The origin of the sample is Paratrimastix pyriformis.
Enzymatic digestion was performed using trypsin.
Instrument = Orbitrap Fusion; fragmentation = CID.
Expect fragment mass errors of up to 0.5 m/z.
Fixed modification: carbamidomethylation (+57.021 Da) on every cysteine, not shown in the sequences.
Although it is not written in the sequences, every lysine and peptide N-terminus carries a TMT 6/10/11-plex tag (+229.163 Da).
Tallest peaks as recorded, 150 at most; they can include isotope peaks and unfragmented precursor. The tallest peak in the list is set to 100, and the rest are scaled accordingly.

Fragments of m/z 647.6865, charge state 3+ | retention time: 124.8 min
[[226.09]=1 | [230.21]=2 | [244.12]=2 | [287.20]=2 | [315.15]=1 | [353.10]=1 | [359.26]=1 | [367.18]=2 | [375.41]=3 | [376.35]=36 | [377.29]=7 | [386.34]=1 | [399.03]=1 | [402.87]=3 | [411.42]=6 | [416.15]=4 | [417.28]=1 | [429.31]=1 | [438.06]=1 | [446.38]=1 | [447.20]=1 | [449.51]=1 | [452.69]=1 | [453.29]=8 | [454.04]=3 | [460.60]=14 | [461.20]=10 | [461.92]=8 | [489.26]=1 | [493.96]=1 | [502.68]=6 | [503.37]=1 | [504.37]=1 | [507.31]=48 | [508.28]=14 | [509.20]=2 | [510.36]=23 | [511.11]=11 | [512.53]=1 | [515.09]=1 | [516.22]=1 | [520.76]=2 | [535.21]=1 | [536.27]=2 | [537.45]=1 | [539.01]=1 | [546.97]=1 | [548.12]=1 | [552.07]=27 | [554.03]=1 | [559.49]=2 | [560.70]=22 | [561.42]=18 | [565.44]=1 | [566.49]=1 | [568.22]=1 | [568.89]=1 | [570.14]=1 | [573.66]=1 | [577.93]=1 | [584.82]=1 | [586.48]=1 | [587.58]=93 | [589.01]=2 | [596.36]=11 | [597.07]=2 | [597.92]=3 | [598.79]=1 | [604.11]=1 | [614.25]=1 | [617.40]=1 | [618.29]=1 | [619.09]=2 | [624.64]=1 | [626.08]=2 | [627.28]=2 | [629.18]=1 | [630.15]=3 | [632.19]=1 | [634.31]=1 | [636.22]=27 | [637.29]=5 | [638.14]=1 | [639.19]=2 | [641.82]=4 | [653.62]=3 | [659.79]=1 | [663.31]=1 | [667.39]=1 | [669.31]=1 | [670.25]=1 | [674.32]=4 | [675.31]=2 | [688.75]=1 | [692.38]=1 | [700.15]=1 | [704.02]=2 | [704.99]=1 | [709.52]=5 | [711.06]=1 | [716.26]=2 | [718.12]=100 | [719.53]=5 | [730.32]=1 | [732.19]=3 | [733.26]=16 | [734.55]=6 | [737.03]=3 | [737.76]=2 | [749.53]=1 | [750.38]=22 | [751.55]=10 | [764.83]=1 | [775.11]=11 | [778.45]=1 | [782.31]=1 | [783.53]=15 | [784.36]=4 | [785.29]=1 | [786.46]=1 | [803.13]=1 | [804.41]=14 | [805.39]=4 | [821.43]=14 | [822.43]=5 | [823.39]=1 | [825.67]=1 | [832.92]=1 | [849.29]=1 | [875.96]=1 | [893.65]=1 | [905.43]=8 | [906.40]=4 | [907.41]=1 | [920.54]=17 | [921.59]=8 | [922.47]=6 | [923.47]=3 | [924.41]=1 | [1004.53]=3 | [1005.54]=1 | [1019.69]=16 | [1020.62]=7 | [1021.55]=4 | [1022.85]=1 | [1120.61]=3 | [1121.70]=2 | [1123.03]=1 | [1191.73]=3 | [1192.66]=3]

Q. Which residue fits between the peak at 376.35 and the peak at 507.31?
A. The peaks are 130.96 apart, matching methionine (M) with residue mass 131.04.

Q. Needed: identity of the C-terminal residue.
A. K = lysine.

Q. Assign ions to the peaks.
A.
b11++: 718.12
b9-H2O++: 587.58
y2+: 507.31
y1+: 376.35
y3+: 636.22
b8-H2O++ or y8-H2O++: 552.07
b7++: 510.36
y4+: 750.38
y8++ or b8++: 560.70
b6+: 920.54
b7+: 1019.69
b12++: 783.53
b6++: 460.60
y5+ or b5+: 821.43
y5-NH3+ or b5-NH3+: 804.41
y2+ 13C: 508.28
b9++: 596.36
y4+ 13C: 751.55
b6+ 13C: 921.59
y6++: 461.92
y6-NH3+: 905.43
y1+ 13C: 377.29
b7+ 13C: 1020.62
y3+ 13C: 637.29
b4+: 674.32
y6-NH3+ 13C: 906.40
b9+: 1191.73
b9+ 13C: 1192.66
y7-NH3+: 1004.53
b4+ 13C: 675.31
y7-NH3+ 13C: 1005.54

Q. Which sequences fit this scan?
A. DTIDFVVTANEMK (confidence 0.99)

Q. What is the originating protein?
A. Fe-hydrogenase (PAPYR_6388, A0ABQ8UFD4), residues 377 to 389; it is shared, with other genes numbering 1.